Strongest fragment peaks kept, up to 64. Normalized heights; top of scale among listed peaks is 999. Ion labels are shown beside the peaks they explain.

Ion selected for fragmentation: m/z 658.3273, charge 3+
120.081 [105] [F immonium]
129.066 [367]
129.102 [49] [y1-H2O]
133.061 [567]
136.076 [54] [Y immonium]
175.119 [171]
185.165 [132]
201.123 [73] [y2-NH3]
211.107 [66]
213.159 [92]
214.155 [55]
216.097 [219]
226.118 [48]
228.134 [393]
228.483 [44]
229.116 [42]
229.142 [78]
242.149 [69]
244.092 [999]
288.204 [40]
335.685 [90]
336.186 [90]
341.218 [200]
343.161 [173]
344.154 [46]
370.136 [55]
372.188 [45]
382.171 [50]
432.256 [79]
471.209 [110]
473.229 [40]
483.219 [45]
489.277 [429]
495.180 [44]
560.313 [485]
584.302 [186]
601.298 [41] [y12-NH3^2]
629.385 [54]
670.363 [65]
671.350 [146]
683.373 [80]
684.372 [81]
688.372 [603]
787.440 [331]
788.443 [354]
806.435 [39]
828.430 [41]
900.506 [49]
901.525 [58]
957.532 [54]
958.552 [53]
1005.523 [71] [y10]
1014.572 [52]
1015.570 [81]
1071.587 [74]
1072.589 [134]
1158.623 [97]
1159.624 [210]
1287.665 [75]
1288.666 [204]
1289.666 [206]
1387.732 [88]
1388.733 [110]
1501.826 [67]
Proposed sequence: ICDYLFNVSDSSALNLAK
Posterior probability: 60%
Observed mass: 1971.960 Da

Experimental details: The biological material was derived from Homo sapiens. Conditions of this sample: strain: HEK-293T; material: nuclear extract; extract: mNeonGreen-Trap immunoprecipitation. Protein digestion was performed with trypsin. The instrument was Orbitrap Exploris 480, and the fragmentation method was HCD.